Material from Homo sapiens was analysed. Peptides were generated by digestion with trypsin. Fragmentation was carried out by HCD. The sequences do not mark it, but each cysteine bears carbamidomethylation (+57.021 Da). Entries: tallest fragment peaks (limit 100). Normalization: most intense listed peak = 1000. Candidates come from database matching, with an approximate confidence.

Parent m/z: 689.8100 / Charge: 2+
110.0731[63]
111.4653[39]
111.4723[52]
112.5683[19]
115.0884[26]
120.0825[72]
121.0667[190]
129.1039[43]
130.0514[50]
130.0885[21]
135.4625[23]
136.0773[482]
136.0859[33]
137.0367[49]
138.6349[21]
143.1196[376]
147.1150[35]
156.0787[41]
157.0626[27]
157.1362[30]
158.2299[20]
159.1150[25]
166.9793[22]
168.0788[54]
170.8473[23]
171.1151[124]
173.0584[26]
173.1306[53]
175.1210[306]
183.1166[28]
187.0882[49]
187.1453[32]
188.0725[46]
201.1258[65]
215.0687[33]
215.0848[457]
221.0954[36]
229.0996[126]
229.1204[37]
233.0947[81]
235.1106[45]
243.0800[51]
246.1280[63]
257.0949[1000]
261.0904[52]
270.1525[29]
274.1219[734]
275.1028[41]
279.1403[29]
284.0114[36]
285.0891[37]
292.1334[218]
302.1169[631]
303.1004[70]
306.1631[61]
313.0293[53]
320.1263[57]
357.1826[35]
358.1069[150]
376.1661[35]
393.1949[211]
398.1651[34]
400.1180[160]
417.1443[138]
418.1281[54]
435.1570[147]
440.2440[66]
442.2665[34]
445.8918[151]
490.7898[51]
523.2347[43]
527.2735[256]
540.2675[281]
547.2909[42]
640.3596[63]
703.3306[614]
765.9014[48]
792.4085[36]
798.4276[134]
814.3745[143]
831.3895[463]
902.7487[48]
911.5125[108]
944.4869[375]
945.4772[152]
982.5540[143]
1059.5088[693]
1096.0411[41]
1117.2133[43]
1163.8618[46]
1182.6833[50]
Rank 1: [Acetyl]-NYDIQYFSMR
Certainty: 0.99
Mods: acetylation on the N-terminus; Intensity explained: 44%; Organism: Homo sapiens; Precursor neutral mass: 1377.605 Da
Fragment assignments:
ion	m/z
Imm-F	120.0825
Imm-Y	136.0773
b1	157.0626
y1	175.1210
a2	292.1334
b2-H2O	302.1169
b2-NH3	303.1004
y2	306.1631
b2	320.1263
int(DIQ)	357.1826
y3-NH3	376.1661
y3	393.1949
b3-H2O	417.1443
b3-NH3	418.1281
b3	435.1570
y4-NH3	523.2347
y4	540.2675
y5	703.3306
y6-NH3	814.3745
y6	831.3895
y7	944.4869
y8	1059.5088